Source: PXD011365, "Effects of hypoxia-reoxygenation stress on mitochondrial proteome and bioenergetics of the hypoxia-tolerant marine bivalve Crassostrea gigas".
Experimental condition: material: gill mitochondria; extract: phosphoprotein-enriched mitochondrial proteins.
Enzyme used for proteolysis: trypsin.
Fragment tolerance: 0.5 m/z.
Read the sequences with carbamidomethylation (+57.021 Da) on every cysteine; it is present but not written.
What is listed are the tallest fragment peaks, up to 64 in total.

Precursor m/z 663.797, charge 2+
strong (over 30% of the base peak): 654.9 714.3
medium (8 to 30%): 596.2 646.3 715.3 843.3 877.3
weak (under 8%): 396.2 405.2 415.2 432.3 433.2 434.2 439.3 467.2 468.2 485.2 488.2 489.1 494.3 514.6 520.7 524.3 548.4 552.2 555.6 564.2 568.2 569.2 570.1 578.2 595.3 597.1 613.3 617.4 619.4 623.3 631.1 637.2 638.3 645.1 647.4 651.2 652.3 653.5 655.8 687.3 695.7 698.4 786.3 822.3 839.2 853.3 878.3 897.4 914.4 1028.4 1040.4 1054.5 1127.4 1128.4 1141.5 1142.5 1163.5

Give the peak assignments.
433.2 [b4-NH3], 434.2 [b4-NH3 M+1], 439.3 [y7++], 488.2 [y4], 489.1 [y4 M+1], 520.7 [y8++], 564.2 [y9++], 596.2 [b5-NH3], 597.1 [b5-NH3 M+1], 613.3 [b5], 654.9 [parent-H2O++], 714.3 [y6], 715.3 [y6 M+1], 877.3 [y7], 878.3 [y7 M+1], 1040.4 [y8], 1127.4 [y9], 1128.4 [y9 M+1]

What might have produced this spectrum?
QASYYPEPEDK
Certainty: 0.99

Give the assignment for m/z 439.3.
m/z 439.3 is identified as y7++, representing the last 7 residues (YPEPEDK), charge 2+.